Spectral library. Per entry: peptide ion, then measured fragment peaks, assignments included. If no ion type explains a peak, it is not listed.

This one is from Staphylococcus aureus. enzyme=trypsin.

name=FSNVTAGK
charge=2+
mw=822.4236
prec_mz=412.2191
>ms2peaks
productMz:120.0810, y:10000, ann:imm F
productMz:207.1129, y:1969, ann:a2
productMz:376.2183, y:1478, ann:y4
productMz:676.3615, y:1041, ann:y7
productMz:589.3303, y:1036, ann:y6
productMz:275.1713, y:925, ann:y3
productMz:84.0813, y:846, ann:imm K-NH3
productMz:235.1077, y:833, ann:b2
productMz:129.1024, y:786, ann:y1-H2O
productMz:186.1235, y:715, ann:y2-H2O
productMz:204.1341, y:714, ann:y2
productMz:87.0558, y:677, ann:imm N
productMz:475.2893, y:411, ann:y5
productMz:147.1129, y:364, ann:y1
productMz:214.1187, y:312, ann:int NV
productMz:72.0813, y:269, ann:imm V
productMz:202.0823, y:257, ann:int SN
productMz:349.1505, y:207, ann:b3
productMz:572.3047, y:173, ann:y6-NH3
productMz:130.0863, y:162, ann:y1-NH3
productMz:402.1991, y:138, ann:int SNVT
productMz:331.1409, y:123, ann:b3-H2O
productMz:74.0607, y:119, ann:imm T
productMz:658.3551, y:113, ann:y7-H2O
productMz:301.1508, y:112, ann:int SNV
productMz:659.3381, y:111, ann:y7-NH3
productMz:258.1445, y:107, ann:y3-NH3
productMz:217.0974, y:105, ann:b2-H2O
//
Conf.: 99%

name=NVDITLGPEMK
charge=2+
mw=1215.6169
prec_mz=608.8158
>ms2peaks
productMz:186.1236, y:10000, ann:a2
productMz:1003.5121, y:5581, ann:y9
productMz:561.2701, y:3667, ann:y5
productMz:775.4022, y:3420, ann:y7
productMz:214.1186, y:3372, ann:b2
productMz:329.1455, y:2402, ann:b3
productMz:674.3544, y:1825, ann:y6
productMz:86.0969, y:1694, ann:imm L/I
productMz:504.2496, y:1556, ann:y4
productMz:888.4870, y:1307, ann:y8
productMz:88.0398, y:1030, ann:imm D
productMz:129.1024, y:944, ann:y1-H2O
productMz:278.1537, y:917, ann:y2
productMz:284.1238, y:525, ann:int GPE
productMz:147.1125, y:503, ann:y1
productMz:312.1189, y:490, ann:b3-NH3
productMz:87.0556, y:448, ann:a1
productMz:84.0814, y:361, ann:imm K-NH3
productMz:197.0921, y:317, ann:b2-NH3
productMz:415.1648, y:284, ann:int GPEM
productMz:985.4963, y:284, ann:y9-H2O
productMz:130.0863, y:280, ann:y1-NH3
productMz:397.2081, y:251, ann:int LGPE
productMz:330.1663, y:245, ann:int DIT
productMz:312.1559, y:235, ann:int DIT-H2O
productMz:525.2664, y:235, ann:b5-H2O
productMz:84.0450, y:223, ann:imm E-H2O
productMz:227.1025, y:223, ann:int PE
//
Conf.: 99%

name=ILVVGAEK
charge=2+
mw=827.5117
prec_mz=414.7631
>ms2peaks
productMz:86.0970, y:10000, ann:imm L/I
productMz:199.1808, y:4487, ann:a2
productMz:602.3512, y:2869, ann:y6
productMz:227.1756, y:2408, ann:b2
productMz:404.2144, y:1572, ann:y4
productMz:503.2825, y:1543, ann:y5
productMz:129.1024, y:1462, ann:y1-H2O
productMz:72.0815, y:1188, ann:imm V
productMz:84.0814, y:903, ann:imm K-NH3
productMz:147.1129, y:860, ann:y1
productMz:715.4349, y:638, ann:y7
productMz:276.1555, y:631, ann:y2
productMz:84.0449, y:456, ann:imm E-H2O
productMz:102.0555, y:386, ann:imm E
productMz:258.1442, y:384, ann:y2-H2O
productMz:171.1495, y:365, ann:int VV-CO
productMz:357.1784, y:338, ann:int VGAE
productMz:130.0866, y:334, ann:y1-NH3
productMz:185.1651, y:283, ann:int LV-CO
productMz:199.1445, y:264, ann:int VV
productMz:256.1663, y:255, ann:int VVG
productMz:213.1599, y:204, ann:int LV
productMz:327.2027, y:197, ann:int VVGA
productMz:258.1079, y:179, ann:int GAE
productMz:347.1929, y:172, ann:y3
productMz:228.1346, y:160, ann:int VGA
productMz:326.2432, y:154, ann:b3
productMz:329.1819, y:146, ann:y3-H2O
productMz:157.0973, y:119, ann:int VG
//
Conf.: 99%